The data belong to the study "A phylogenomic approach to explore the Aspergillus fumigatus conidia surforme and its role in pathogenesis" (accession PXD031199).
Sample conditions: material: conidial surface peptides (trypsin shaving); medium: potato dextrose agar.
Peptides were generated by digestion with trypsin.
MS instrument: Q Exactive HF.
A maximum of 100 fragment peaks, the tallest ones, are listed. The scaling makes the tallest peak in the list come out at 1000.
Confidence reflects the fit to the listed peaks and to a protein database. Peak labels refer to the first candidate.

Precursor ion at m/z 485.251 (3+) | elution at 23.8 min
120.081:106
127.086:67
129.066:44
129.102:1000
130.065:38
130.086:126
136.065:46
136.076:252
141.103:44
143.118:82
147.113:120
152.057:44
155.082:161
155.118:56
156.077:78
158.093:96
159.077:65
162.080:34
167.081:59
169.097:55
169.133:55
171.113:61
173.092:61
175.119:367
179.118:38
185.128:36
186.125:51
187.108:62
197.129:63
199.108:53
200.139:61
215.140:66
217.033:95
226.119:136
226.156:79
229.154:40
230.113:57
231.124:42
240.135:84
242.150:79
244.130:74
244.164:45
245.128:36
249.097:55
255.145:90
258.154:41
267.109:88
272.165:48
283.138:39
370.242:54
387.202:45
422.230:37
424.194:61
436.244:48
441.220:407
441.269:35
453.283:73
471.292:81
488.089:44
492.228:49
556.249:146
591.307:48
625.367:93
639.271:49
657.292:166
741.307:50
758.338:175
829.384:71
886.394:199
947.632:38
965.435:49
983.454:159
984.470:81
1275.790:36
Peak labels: 175.119 = y1 +R | 441.220 = y3 +HE | 556.249 = y4 +D | 657.292 = y5 +T | 758.338 = y6 +T | 829.384 = y7 +A | 886.394 = y8 +G | 983.454 = y9 +P | 492.228 = y9²⁺ | 200.139 = b2 +KA | 370.242 = b4 +GL | 471.292 = b5 +T | 625.367 = b7 +PG | 158.093 = y1-NH3 | 424.194 = y3-NH3 | 741.307 = y6-NH3 | 965.435 = y9-H2O | 240.135 = b3-NH3 | 120.081 = b3-H2O²⁺ | 453.283 = b5-H2O | 226.119 = internal PGA | 230.113 = internal GAT | 242.150 = internal AGL
Proposed sequence: KAGLTPGATTDHER (high, 99%)
Modifications: none; Calculated mass: 1452.7321 Da; Share of listed intensity explained: 40%; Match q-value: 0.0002; Neutral mass: 1452.731 Da; Order not fixed by the main ion series: K1-A2, G3-L4, H12-E13